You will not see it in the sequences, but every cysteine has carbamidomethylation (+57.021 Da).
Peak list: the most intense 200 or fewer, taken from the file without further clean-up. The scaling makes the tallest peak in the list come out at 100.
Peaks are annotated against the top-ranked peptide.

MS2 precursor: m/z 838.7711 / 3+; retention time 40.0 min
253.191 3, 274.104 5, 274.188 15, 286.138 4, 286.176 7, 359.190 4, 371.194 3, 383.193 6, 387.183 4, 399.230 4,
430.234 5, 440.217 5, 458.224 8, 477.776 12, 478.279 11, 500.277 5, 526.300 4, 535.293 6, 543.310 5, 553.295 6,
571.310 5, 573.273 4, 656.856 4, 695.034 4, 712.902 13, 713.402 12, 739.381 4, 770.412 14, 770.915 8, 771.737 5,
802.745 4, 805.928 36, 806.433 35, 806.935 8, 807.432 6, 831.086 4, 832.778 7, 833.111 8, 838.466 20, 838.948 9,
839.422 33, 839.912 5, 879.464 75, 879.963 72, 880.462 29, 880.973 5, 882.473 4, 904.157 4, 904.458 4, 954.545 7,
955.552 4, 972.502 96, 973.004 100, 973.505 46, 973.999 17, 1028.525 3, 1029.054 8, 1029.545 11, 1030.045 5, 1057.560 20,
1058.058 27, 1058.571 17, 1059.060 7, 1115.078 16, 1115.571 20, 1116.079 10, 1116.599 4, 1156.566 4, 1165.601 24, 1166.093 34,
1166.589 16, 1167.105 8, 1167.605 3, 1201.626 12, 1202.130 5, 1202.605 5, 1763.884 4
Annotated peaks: 274.188 y2 | 500.277 y4 | 954.545 y8 | 477.776 y8^2+ | 535.293 y9^2+ | 712.902 y12^2+ | 770.412 y13^2+ | 805.928 y14^2+ | 879.464 y15^2+ | 972.502 y16^2+ | 1029.054 y17^2+ | 1057.560 y18^2+ | 1115.078 y19^2+ | 1165.601 y20^2+ | 286.176 b3 | 458.224 b5 | 571.310 b6 | 904.458 b8 | 383.193 b4-H2O | 440.217 b5-H2O | 553.295 b6-H2O | 739.381 b7-H2O | 832.778 parent-H2O^3+ | 274.104 int(TDG) | 286.138 int(DGL) | 478.279 y8^2+ isotope | 713.402 y12^2+ isotope | 770.915 y13^2+ isotope | 806.433 y14^2+ isotope | 806.935 y14^2+ 2nd isotope | 807.432 y14^2+ 3rd isotope | 833.111 parent-H2O^3+ isotope | 879.963 y15^2+ isotope | 880.462 y15^2+ 2nd isotope | 955.552 y8 isotope | 973.004 y16^2+ isotope | 973.505 y16^2+ 2nd isotope | 973.999 y16^2+ 3rd isotope | 1058.058 y18^2+ isotope | 1115.571 y19^2+ isotope | 1116.079 y19^2+ 2nd isotope | 1166.093 y20^2+ isotope | 1166.589 y20^2+ 2nd isotope
Suggested sequence: LATDGLWFADLLEDQGIRPEVR
Conf.: 0.70
Runners-up: LATDGLWFADLIEDQGIRPEVR (prob. 0.30)
Leucine and isoleucine cannot be told apart here.
Neutral mass: 2513.291 Da

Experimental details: The sample analysed here came from Myxococcus xanthus DK 1622. Recorded for this sample: strain: DK1622 background; material: cells. The peptides come from proteins digested with trypsin. Acquisition details: instrument Orbitrap Exploris 480, fragmentation HCD.